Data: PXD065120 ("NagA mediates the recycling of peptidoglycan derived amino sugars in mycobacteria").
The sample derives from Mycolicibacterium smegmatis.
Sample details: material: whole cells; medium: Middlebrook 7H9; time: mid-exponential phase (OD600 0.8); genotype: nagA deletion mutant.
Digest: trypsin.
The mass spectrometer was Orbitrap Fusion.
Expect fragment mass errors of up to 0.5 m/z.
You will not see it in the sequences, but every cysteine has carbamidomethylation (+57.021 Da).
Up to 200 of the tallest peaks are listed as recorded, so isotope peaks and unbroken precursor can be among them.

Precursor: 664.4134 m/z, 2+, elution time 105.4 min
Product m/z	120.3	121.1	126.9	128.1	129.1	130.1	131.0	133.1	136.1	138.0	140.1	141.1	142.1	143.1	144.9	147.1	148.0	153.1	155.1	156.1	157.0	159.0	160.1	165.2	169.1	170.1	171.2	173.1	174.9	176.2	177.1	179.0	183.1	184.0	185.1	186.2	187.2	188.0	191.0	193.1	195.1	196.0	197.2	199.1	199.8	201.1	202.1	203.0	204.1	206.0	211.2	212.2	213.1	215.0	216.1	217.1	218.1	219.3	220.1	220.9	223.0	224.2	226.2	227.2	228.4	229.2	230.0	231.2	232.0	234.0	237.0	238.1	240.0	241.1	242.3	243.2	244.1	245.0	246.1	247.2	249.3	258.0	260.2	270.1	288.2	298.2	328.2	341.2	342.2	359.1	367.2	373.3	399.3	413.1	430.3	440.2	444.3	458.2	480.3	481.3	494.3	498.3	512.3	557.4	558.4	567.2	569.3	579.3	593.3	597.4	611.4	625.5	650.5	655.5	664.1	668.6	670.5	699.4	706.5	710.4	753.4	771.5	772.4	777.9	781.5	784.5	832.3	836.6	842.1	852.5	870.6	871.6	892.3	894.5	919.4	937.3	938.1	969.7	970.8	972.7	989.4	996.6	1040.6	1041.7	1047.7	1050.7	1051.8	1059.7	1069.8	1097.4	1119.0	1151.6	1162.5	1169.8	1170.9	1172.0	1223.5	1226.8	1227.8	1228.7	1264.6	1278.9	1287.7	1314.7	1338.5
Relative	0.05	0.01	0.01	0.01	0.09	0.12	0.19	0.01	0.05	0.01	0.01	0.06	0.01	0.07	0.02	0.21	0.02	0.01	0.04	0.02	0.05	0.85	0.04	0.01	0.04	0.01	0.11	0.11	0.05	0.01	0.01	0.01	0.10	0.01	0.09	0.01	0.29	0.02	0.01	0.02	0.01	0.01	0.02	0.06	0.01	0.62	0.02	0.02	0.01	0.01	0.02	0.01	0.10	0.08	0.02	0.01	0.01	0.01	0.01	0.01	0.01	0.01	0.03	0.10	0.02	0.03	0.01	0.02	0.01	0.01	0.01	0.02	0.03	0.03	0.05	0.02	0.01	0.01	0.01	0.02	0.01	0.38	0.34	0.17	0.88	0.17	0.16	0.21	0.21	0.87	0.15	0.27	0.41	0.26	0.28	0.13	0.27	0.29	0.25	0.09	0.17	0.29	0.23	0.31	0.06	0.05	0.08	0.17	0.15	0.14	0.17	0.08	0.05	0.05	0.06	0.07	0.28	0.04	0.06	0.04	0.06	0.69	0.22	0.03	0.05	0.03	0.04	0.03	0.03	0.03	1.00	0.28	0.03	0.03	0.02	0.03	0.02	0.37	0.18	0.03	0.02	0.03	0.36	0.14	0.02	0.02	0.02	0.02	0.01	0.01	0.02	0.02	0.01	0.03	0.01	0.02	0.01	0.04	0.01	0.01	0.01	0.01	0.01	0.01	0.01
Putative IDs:
* TGEAVVTILAILK - confident
Theoretical neutral mass: 1326.8123 Da; Error: -0.0 ppm
Labelled peaks: 129.1 y1-18, 130.1 y1-17, 131.0 a2, 141.1 b2-18, 147.1 y1, 159.0 b2, 260.2 y2, 270.1 b3-18, 288.2 b3, 341.2 b4-18, 359.1 b4, 373.3 y3, 430.3 a5, 440.2 b5-18, 444.3 y4, 458.2 b5, 557.4 y5, 558.4 y5 iso1, 655.5 precursor-18(2+), 670.5 y6, 771.5 y7, 772.4 y7 iso1, 852.5 y8-18, 870.6 y8, 871.6 y8 iso1, 969.7 y9, 970.8 y9 iso1, 1040.6 y10, 1041.7 y10 iso1, 1169.8 y11, 1170.9 y11 iso1, 1226.8 y12, 1227.8 y12 iso1